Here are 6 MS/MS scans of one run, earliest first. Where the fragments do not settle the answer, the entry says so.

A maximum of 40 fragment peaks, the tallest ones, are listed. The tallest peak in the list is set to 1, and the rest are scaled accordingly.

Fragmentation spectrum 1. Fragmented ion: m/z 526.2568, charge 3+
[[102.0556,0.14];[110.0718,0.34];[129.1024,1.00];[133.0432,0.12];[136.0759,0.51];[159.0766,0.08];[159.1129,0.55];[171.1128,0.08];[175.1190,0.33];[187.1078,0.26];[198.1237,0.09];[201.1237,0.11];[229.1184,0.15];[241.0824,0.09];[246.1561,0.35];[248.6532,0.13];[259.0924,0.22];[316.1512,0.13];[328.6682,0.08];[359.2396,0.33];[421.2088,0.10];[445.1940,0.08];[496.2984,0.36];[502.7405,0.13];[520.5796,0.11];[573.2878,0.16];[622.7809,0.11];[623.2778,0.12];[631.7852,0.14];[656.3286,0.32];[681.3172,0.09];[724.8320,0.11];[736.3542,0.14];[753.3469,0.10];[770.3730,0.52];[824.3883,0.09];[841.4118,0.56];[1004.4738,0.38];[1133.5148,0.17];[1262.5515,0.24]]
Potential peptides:
1) KWLC(+57.02)NDQIDAGTR [very low, 30%]
Observed mass: 1575.749 Da
Assigned peaks:
175.1190 → y(1) +R
631.7852 → y(11)++
724.8320 → y(12)++ +W
622.7809 → b(10)++
623.2778 → y(11)-NH3++
520.5796 → precursor-NH3+++
133.0432 → imm(C(cam))

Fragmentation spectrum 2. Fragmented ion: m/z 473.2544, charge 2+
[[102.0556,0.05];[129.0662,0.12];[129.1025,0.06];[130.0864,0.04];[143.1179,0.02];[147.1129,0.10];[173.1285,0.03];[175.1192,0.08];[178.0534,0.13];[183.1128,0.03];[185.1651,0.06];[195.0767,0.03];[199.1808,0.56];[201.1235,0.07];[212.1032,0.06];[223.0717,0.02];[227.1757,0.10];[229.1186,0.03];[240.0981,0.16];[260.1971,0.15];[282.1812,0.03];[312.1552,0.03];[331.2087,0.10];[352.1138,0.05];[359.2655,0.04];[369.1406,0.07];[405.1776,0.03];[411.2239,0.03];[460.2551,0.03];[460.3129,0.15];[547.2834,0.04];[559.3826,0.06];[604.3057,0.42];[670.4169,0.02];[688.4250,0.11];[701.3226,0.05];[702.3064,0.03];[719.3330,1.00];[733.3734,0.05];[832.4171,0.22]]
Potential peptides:
1) LIDQQSNK [moderate, 80%]
Observed mass: 944.494 Da
Assigned peaks:
147.1129 → y(1) +K
604.3057 → y(5)
719.3330 → y(6) +D
832.4171 → y(7) +I
227.1757 → b(2) +LI
129.1025 → y(1)-H2O
130.0864 → y(1)-NH3
701.3226 → y(6)-H2O
702.3064 → y(6)-NH3
199.1808 → a(2)
201.1235 → internal ID-CO
229.1186 → internal ID
Likely also present: EQEVTVLK (2+, m/z 473.27): y(2) 260.1971, y(3) 359.2655, y(4) 460.3129, y(5) 559.3826, y(6) 688.4250

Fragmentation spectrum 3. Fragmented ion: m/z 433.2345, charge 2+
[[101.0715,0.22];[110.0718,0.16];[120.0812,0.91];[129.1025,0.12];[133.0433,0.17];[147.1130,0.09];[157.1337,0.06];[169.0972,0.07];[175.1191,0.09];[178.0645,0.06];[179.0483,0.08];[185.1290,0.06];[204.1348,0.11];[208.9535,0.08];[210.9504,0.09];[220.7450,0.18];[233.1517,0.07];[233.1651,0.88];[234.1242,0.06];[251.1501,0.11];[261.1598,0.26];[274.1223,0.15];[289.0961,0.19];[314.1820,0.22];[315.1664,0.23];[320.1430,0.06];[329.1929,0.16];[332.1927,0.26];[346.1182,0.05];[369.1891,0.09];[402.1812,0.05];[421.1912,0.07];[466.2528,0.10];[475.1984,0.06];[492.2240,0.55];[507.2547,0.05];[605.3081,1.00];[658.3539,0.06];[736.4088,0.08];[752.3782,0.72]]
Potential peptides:
1) IFLC(+57.02)QGK [very high, 99%]
Matched intensity: 78%
Observed mass: 864.454 Da
Assigned peaks:
147.1130 → y(1) +K
204.1348 → y(2) +G
332.1927 → y(3) +Q
492.2240 → y(4) +C(+57.02)
605.3081 → y(5) +L
752.3782 → y(6) +F
261.1598 → b(2) +IF
129.1025 → y(1)-H2O
314.1820 → y(3)-H2O
315.1664 → y(3)-NH3
475.1984 → y(4)-NH3
233.1651 → a(2)
274.1223 → internal LC(+57.02)
289.0961 → internal C(+57.02)Q
346.1182 → internal C(+57.02)QG
402.1812 → internal LC(+57.02)Q
421.1912 → internal FLC(+57.02)
101.0715 → imm(Q)
120.0812 → imm(F)
133.0433 → imm(C(cam))

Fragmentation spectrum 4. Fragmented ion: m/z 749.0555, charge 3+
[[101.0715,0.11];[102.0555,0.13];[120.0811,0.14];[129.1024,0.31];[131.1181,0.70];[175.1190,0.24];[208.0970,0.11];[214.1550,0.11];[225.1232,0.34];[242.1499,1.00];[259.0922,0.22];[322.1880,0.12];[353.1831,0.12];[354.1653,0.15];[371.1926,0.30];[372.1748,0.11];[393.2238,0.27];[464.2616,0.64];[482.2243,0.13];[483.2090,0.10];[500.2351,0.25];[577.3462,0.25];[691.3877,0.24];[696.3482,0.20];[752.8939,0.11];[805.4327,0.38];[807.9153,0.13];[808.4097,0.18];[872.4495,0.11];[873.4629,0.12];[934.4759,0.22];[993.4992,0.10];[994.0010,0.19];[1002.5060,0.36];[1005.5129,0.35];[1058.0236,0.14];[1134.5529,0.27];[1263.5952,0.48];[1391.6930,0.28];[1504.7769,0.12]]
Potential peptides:
1) LQEEIQLKEEAENNLAAFR [very high, 99%]
Matched intensity: 87%
Observed mass: 2244.145 Da
Assigned peaks:
175.1190 → y(1) +R
322.1880 → y(2) +F
393.2238 → y(3) +A
464.2616 → y(4) +A
577.3462 → y(5) +L
691.3877 → y(6) +N
805.4327 → y(7) +N
934.4759 → y(8) +E
1005.5129 → y(9) +A
1134.5529 → y(10) +E
1263.5952 → y(11) +E
1391.6930 → y(12) +K
696.3482 → y(12)++
1504.7769 → y(13) +L
752.8939 → y(13)++
873.4629 → y(15)++ +IQ
1002.5060 → y(17)++ +EE
242.1499 → b(2) +LQ
371.1926 → b(3) +E
500.2351 → b(4) +E
807.9153 → y(14)-H2O++
808.4097 → y(14)-NH3++
993.4992 → y(17)-H2O++
994.0010 → y(17)-NH3++
1058.0236 → y(18)-NH3++
225.1232 → b(2)-NH3
353.1831 → b(3)-H2O
354.1653 → b(3)-NH3
482.2243 → b(4)-H2O
483.2090 → b(4)-NH3
214.1550 → a(2)
259.0922 → internal EE
372.1748 → internal EEI
101.0715 → imm(Q)
102.0555 → imm(E)
120.0811 → imm(F)

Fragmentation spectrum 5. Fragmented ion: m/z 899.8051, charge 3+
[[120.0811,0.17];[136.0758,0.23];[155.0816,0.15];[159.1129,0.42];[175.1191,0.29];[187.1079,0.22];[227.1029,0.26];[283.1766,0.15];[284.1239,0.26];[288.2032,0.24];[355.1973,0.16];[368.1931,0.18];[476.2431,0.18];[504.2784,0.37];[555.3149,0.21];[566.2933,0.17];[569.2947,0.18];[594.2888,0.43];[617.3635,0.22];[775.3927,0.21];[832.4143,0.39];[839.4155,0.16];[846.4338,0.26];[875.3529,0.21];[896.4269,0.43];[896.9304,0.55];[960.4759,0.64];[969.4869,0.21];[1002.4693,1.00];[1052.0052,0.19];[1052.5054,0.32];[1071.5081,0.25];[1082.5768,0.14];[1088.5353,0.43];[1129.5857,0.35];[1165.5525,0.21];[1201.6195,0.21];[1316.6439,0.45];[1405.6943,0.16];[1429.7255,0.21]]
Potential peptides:
1) SVPKEISPDTTLLDLQNNDISELR [high, 90%]
Matched intensity: 41%
Observed mass: 2696.393 Da
Assigned peaks:
175.1191 → y(1) +R
288.2032 → y(2) +L
504.2784 → y(4) +SE
617.3635 → y(5) +I
846.4338 → y(7) +ND
960.4759 → y(8) +N
1088.5353 → y(9) +Q
1201.6195 → y(10) +L
1316.6439 → y(11) +D
1429.7255 → y(12) +L
187.1079 → b(2) +SV
1071.5081 → y(9)-NH3
569.2947 → b(11)-H2O++
159.1129 → a(2)
355.1973 → internal PKE
555.3149 → internal PKEIS

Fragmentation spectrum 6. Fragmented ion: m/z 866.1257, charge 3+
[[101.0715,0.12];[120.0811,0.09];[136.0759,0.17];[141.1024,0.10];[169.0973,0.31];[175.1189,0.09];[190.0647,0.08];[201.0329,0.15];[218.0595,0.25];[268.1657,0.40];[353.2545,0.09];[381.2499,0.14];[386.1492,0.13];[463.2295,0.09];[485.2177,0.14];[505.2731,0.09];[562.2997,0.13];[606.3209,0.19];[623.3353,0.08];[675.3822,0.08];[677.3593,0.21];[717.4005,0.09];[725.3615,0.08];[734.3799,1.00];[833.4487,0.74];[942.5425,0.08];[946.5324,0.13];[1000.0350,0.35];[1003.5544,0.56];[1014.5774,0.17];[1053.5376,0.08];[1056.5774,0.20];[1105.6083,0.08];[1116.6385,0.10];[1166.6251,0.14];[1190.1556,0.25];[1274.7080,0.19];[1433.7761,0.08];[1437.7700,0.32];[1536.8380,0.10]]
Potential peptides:
1) GC(+57.02)PAVLPIDHVYGTLGIVGATTTQR [very high, 99%]
Matched intensity: 85%
Observed mass: 2595.355 Da
Assigned peaks:
175.1189 → y(1) +R
505.2731 → y(4) +TTQ
606.3209 → y(5) +T
677.3593 → y(6) +A
734.3799 → y(7) +G
833.4487 → y(8) +V
946.5324 → y(9) +I
1003.5544 → y(10) +G
1116.6385 → y(11) +L
1274.7080 → y(13) +GT
1437.7700 → y(14) +Y
1536.8380 → y(15) +V
1000.0350 → y(19)++
1056.5774 → y(20)++ +L
1190.1556 → y(23)++ +PAV
218.0595 → b(2) +GC(+57.02)
386.1492 → b(4) +PA
485.2177 → b(5) +V
190.0647 → a(2)
141.1024 → internal PA-CO
169.0973 → internal PA
268.1657 → internal PAV
381.2499 → internal PAVL
463.2295 → internal PIDH
562.2997 → internal PIDHV
725.3615 → internal PIDHVY
101.0715 → imm(Q)
136.0759 → imm(Y)

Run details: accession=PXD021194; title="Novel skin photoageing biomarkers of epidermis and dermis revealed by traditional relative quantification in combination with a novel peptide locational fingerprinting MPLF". The sample was sourced from Homo sapiens. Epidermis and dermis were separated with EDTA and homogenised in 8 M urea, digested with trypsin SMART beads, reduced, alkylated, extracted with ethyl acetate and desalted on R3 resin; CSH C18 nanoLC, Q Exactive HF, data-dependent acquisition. Digest: trypsin.